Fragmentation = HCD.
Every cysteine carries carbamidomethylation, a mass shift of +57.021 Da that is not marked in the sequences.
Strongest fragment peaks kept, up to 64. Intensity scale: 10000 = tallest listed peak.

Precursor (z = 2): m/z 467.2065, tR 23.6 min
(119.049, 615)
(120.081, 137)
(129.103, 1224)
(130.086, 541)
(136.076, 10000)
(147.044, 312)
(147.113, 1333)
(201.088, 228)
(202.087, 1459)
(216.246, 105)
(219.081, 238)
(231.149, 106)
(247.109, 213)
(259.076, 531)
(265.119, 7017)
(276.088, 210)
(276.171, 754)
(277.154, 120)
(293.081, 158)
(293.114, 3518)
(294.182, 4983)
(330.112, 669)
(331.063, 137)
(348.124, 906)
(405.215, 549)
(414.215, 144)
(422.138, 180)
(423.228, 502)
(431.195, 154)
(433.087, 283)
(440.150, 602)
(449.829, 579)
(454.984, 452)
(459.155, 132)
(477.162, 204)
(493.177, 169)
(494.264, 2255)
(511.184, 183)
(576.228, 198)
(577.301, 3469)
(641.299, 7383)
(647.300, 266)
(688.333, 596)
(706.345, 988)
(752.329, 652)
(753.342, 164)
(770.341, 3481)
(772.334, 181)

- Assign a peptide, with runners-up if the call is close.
  YEM[+15.9949]AEFK
Est. probability: 99%

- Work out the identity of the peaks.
  Y immonium at 136.076 | y5+ at 641.299 | a2+ at 265.119 | y2+ at 294.182 | b2+ at 293.114 | y6+ at 770.341 | y5-CH4SO+ at 577.301 | y4+ at 494.264 | y1+ at 147.113 | y1-H2O+ at 129.103 | y6-CH4SO+ at 706.345 | EM[+15.9949]A internal at 348.124 | y2-H2O+ at 276.171 | EM[+15.9949]A-H2O internal at 330.112 | y6-H2O+ at 752.329 | b3+ at 440.150 | y3-H2O+ at 405.215 | y1-NH3+ at 130.086 | y3+ at 423.228 | M[+15.9949]A internal at 219.081 | AE internal at 201.088 | b5-CH4SO+ at 576.228 | b4+ at 511.184 | b3-H2O+ at 422.138 | b4-H2O+ at 493.177 | F immonium at 120.081 | y2-NH3+ at 277.154

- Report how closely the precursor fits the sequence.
  The theoretical value, m/z 467.2048, yields a relative error of +3.7 ppm.

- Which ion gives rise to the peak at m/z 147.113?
  At m/z 147.113: y1+, corresponding to the last residue (K), charge 1+.

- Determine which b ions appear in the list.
  b2, b3 and b4.

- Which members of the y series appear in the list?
  y1, y2, y3, y4, y5 and y6.